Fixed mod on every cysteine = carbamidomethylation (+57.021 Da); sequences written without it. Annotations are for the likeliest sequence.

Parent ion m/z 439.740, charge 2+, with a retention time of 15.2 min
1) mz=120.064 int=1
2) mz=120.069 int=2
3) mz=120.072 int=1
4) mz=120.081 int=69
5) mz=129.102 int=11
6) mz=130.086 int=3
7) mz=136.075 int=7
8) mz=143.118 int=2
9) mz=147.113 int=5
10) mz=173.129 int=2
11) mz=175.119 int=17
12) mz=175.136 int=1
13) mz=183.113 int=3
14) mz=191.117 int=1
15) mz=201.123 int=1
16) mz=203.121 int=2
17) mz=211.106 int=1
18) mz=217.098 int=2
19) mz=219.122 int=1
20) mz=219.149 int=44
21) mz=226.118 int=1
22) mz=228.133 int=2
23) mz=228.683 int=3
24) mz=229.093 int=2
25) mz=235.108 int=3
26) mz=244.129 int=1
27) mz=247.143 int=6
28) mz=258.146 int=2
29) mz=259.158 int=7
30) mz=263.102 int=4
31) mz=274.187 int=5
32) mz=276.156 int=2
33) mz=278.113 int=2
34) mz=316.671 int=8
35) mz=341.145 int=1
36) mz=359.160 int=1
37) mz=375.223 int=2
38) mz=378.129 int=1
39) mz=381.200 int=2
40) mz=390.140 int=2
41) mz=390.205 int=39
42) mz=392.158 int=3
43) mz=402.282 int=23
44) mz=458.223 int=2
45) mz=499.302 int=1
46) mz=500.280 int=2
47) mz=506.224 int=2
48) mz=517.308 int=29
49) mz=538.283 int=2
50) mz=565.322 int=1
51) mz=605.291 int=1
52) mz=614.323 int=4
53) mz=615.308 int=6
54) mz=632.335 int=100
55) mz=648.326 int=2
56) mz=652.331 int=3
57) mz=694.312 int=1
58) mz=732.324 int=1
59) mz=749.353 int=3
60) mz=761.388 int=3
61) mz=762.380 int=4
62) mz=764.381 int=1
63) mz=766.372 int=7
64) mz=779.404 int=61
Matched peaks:
y5: 632.335
imm(F): 120.081
y6: 779.404
a2: 219.149
y6++: 390.205
y4: 517.308
y3: 402.282
y1: 175.119
y5++: 316.671
y4++: 259.158
y5-NH3: 615.308
b2: 247.143
y2: 274.187
y6-NH3: 762.380
FD internal: 263.102
y5-H2O: 614.323
FD-CO internal: 235.108
y6-H2O: 761.388
y6-H2O++: 381.200
y4-NH3: 500.280
DDKV internal: 458.223
FDDK internal: 506.224
b5: 605.291
FDD internal: 378.129
DK internal: 244.129
y4-H2O: 499.302
Proposed sequence: VFDDKVR (secure)
Calculated mass: 877.4658 Da
Intensity explained: 83%
Neutral mass: 877.465 Da

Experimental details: Protein digestion was performed with trypsin. Instrument and fragmentation method: Q Exactive HF, HCD.